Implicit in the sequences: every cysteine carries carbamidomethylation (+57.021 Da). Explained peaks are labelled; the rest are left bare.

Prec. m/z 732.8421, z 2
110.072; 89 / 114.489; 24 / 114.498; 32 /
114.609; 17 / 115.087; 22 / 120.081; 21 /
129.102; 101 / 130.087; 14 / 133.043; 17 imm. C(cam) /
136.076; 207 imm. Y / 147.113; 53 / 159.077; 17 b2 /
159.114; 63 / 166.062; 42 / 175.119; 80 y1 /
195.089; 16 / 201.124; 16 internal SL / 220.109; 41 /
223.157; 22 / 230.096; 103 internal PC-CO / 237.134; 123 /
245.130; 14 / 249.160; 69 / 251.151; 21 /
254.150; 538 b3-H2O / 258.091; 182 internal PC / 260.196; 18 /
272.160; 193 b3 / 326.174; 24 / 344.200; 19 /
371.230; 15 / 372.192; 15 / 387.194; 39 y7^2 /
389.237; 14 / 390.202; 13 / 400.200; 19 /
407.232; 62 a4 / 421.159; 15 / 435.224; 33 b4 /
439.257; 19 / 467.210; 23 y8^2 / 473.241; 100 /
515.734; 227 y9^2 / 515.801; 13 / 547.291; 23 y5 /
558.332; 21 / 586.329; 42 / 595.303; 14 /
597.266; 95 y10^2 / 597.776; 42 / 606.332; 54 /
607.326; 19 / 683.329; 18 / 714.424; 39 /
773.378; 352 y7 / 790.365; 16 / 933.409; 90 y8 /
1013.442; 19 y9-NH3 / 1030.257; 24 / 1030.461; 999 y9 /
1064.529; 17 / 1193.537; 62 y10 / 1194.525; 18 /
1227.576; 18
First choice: ASLYPCPETAAER [confident]
Modifications: only the fixed ones | Monoisotopic mass: 1463.6715 Da | Error: -1.2 ppm | Intensity explained: 71% | Backbone bonds with an ion: 7 of 12 | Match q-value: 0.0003 | Source protein: V-type proton ATPase subunit a (NEMVEDRAFT_v1g234753, A7S1B9) | Position in protein: 251-263 | Measured neutral mass: 1463.670 Da | Order not fixed by the main ion series: A1-S2, P7-E8, T9-E12

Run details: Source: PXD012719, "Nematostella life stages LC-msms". Sample: Nematostella vectensis. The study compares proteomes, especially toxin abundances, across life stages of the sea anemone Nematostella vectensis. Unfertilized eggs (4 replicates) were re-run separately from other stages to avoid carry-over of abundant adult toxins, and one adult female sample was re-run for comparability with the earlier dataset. Digested with trypsin. Run on Q Exactive, fragmented with HCD.